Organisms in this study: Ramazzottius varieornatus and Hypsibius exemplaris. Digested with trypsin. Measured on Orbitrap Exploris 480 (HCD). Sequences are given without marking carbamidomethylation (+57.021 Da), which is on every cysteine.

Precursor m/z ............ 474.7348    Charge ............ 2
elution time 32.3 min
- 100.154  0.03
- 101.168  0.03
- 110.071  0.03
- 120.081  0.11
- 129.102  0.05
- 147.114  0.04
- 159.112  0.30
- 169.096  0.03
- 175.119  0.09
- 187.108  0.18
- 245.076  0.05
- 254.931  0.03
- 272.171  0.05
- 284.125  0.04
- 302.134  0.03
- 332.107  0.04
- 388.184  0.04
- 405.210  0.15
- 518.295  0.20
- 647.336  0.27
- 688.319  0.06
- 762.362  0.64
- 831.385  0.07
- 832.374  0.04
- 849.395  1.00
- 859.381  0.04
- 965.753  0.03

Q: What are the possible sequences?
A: VSDELTER
Posterior probability: 99%

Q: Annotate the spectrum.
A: a2 (159.112) | b2-H2O (169.096) | y1 (175.119) | b2 (187.108) | int. DE (245.076) | b3-H2O (284.125) | b3 (302.134) | int. SDE (332.107) | y3-NH3 (388.184) | y3 (405.210) | y4 (518.295) | y5 (647.336) | y6 (762.362) | y7-H2O (831.385) | y7-NH3 (832.374) | y7 (849.395)

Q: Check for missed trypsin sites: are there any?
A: Zero missed sites.

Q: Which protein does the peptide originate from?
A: Prohibitin (RvY_01159-1, A0A1D1UFB4, Ramazzottius varieornatus), residues 153 to 160.

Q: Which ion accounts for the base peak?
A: You are looking at y7 at m/z 849.395, which corresponds to the last 7 residues (SDELTER), charge 1+.